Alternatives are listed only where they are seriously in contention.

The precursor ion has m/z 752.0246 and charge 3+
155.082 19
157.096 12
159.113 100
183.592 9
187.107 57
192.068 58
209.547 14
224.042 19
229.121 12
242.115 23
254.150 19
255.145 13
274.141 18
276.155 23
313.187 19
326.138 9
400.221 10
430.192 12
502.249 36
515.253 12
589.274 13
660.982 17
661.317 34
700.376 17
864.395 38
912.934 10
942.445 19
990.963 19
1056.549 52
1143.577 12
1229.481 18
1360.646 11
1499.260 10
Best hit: SVSPGVTQAVVEEHC[+71.0371]ASPEEK
Chance of being right: 0.90
Not ruled out: none found
Modified residues: propionamide on C15 | Mass error: -2.8 ppm | Explained intensity: 59% | Bond coverage: 7 of 20 | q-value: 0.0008 | Protein match: Microtubule-associated protein 1B (Map1b, P14873) | Location: 1291-1311 | Observed mass: 2253.052 Da | Order not shown by the fragments: S1-V2, G5-V6, T7-A16, P18-E19, E20-K21
Peaks accounted for:
ion	m/z
a2	159.113
b2	187.107
y15++	864.395
y4	502.249
y18+++ 13C	661.317
y2	276.155
internal-SPG	242.115
y17++	942.445
internal-PG	155.082
internal-PGV	254.150
y18++	990.963
b3	274.141
y18+++	660.982
y5	589.274
internal-GV	157.096
internal-VTQA	400.221

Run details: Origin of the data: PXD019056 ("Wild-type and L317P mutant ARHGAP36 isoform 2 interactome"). The biological material was derived from Mus musculus. NIH-3T3 cells expressing LAP-tagged ARHGAP36 (24 h post-transduction) lysed; anti-GFP capture, PreScission elution, S-protein agarose purification; on-bead DTT/acrylamide reduction-alkylation and Trypsin/LysC digestion; nanoLC-MS/MS (Q Exactive HF-X or Orbitrap Fusion), Byonic search, spectral counting. The sample: strain: NIH-3T3; material: fibroblast cells; treatment: retroviral transduction of ARHGAP36-LAP; time: 24 hours after transduction; medium: DMEM with 10% calf serum; extract: LAP tandem affinity purification (anti-GFP and S-protein beads), on-bead digest. Proteins were digested with trypsin.